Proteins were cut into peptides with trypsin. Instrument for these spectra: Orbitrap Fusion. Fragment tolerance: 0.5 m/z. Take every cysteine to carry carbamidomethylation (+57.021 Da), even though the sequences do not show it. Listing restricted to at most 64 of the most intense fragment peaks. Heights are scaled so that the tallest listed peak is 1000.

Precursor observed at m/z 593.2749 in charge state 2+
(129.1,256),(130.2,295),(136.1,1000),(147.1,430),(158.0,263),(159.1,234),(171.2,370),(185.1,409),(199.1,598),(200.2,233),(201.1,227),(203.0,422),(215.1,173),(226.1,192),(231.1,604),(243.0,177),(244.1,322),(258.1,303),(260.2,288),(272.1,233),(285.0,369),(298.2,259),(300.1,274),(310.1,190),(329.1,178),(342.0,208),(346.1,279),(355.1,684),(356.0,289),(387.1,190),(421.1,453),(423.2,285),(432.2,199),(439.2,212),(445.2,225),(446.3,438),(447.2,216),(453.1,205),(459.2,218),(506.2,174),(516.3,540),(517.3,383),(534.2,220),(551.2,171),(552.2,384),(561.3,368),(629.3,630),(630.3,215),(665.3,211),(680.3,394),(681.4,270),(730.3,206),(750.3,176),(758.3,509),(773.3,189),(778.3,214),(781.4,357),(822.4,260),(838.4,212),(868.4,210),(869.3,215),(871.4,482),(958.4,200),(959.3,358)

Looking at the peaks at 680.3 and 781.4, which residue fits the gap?
Between the peaks lies a gap of 101.1, matching threonine (T), for which the residue mass is 101.0.

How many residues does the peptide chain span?
The peptide has 10 residues.

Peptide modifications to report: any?
No reportable modification.

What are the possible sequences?
DDSSTYAWLK
Probability correct: 99%
Could also be: none close

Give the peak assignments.
136.1: imm Y | 231.1: b2 | 446.3: y3 | 147.1: y1 | 203.0: a2 | 680.3: y5 | 517.3: y4 | 781.4: y6 | 260.2: y2 | 300.1: b3-H2O | 129.1: y1-H2O | 159.1: imm W | 868.4: y7 | 387.1: b4-H2O | 506.2: b5

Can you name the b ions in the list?
b2 and b5.

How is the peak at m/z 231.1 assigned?
The ion at m/z 231.1 is b2, corresponding to the first 2 residues (DD), charge 1+.